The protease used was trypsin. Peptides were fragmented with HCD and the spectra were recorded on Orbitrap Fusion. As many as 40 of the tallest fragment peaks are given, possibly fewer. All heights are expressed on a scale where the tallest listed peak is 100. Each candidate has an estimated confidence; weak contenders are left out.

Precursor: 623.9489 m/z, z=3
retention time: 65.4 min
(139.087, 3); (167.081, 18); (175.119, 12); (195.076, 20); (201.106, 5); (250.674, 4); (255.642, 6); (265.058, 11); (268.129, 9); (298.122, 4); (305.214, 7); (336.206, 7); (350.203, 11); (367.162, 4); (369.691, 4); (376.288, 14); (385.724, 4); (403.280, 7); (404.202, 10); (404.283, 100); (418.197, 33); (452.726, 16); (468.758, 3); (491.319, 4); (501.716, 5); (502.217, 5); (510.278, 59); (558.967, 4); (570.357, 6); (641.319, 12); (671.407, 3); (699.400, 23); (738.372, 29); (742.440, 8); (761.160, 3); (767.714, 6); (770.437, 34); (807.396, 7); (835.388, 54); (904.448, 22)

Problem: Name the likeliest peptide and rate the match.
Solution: (+304.21)-VPS(+79.97)EAPS(+79.97)PMPTHR (99%)

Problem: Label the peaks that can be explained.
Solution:
* 175.12 = y(1)
* 255.64 = y(4)^2
* 265.06 = internal-PS(+79.97)
* 305.21 = cleaved tag
* 369.69 = y(6)^2
* 376.29 = a(1)
* 404.20 = y(7)-H3PO4^2
* 404.28 = b(1)
* 452.73 = y(8)-H3PO4^2
* 501.72 = y(8)^2
* 502.22 = y(8)^2 M+1
* 510.28 = y(4)
* 570.36 = b(3)-H3PO4
* 641.32 = y(5)
* 699.40 = b(4)-H3PO4
* 738.37 = y(6)
* 770.44 = b(5)-H3PO4
* 807.40 = y(7)-H3PO4
* 904.45 = y(8)-H3PO4

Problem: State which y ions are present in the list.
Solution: y1, y4, y5, y6 and y8.